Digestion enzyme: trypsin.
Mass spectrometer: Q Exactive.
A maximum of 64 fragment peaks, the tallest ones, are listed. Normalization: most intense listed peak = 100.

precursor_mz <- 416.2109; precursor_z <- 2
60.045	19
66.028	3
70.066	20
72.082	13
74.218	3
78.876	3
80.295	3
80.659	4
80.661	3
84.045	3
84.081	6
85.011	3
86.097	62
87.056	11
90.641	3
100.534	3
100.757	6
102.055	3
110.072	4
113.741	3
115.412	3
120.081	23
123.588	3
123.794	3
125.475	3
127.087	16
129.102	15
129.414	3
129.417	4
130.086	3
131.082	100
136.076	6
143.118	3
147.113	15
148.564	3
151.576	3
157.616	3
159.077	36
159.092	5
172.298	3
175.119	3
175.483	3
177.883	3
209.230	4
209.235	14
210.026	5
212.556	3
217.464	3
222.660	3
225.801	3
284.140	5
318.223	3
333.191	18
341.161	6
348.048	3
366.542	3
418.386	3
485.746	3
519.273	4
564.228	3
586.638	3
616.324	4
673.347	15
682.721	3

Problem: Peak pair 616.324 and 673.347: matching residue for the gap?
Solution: With a residue mass of 57.021, glycine (G) matches the gap of 57.023.

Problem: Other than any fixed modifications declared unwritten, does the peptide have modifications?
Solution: No, none.

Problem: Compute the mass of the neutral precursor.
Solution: Neutral mass: 830.407 Da; formula: (m/z − 1.00728) × 2.

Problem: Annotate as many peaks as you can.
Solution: 147.113 [y_1]; 333.191 [y_2]; 519.273 [y_3]; 616.324 [y_4]; 673.347 [y_5]; 159.077 [b_2]; 129.102 [y_1-H2O]; 130.086 [y_1-NH3]; 60.045 [a_1]; 131.082 [a_2]; 284.140 [int. PW]; 341.161 [int. GPW]; 70.066 [Imm-P]; 84.081 [Imm-K-NH3]; 159.092 [Imm-W]

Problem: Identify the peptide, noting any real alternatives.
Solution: SAGPWWK
P(correct): 98%

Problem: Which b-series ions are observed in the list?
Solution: b2.